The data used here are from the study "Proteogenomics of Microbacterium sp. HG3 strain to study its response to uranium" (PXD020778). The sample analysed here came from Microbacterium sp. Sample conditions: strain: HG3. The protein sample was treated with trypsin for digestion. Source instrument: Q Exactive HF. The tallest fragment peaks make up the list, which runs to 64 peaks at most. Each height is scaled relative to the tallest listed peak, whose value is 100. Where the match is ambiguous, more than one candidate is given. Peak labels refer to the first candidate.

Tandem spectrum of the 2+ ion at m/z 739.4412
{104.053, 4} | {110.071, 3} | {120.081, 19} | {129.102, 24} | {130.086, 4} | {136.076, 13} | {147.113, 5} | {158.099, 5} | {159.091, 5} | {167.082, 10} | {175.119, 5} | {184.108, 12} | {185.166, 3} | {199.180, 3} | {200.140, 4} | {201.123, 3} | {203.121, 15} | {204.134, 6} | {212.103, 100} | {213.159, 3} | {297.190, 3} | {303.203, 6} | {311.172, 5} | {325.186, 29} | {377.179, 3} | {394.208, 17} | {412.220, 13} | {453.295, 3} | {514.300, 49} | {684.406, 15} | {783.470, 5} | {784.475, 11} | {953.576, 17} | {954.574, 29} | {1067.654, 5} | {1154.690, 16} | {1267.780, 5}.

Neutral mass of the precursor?
1476.868 Da, where the mass equals 2 times (m/z − 1.00728).

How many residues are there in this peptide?
Length: 15 residues.

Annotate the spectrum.
147.113 -> y1 +K; 204.134 -> y2 +G; 303.203 -> y3 +V; 514.300 -> y5 +PN; 684.406 -> y7 +GL; 783.470 -> y8 +V; 953.576 -> y10 +GI; 212.103 -> b2 +PN; 325.186 -> b3 +L; 412.220 -> b4 +S; 129.102 -> y1-H2O; 130.086 -> y1-NH3; 394.208 -> b4-H2O; 184.108 -> a2; 297.190 -> a3; 185.166 -> int IV-CO; 201.123 -> int LS; 213.159 -> int IV; 311.172 -> int PNV

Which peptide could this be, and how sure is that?
#1 PNLSIGIVGLPNVGK 0.99